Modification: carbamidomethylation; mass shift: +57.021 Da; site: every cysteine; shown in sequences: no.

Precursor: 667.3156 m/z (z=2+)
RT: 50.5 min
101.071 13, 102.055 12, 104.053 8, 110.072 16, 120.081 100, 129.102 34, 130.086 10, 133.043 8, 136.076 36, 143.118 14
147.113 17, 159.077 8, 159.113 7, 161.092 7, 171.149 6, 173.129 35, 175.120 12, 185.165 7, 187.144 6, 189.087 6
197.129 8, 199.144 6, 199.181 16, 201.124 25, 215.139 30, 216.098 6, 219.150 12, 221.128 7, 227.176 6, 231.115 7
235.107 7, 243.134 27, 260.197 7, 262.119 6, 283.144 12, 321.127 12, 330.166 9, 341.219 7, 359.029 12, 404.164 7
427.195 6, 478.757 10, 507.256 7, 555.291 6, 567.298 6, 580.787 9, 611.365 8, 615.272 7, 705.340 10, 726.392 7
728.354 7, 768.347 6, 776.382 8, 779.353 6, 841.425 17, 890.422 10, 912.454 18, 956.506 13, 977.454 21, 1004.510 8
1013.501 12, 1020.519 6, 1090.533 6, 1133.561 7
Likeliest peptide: [Acetyl]-MFTADDNRPPK (99%)
Modified residues: acetylation on the N-terminus | Chemical formula: C57H88N16O19S | Precursor mass error: +2.6 ppm | Explained intensity: 34% | Bonds covered: 8 of 10 | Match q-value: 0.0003 | Taxon: Giardia intestinalis | Stretches of unproven order: N7-R8
Fragment assignments: 147.113 is y1, 341.219 is y3, 611.365 is y5, 726.392 is y6, 841.425 is y7, 912.454 is y8, 1013.501 is y9, 507.256 is y9²⁺, 580.787 is y10²⁺, 321.127 is b2, 129.102 is y1-H2O, 130.086 is y1-NH3, 404.164 is b3-H2O, 104.053 is imm M, 120.081 is imm F

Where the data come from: Sample organism: Giardia lamblia ATCC 50803. Experimental condition: material: trophozoite cells; medium: TYI-S-33; strain: WB-C6; genotype: parental, metronidazole sensitive. Peptides were produced with trypsin as the protease. Tandem mass spectra were obtained on Q Exactive Plus by means of HCD fragmentation.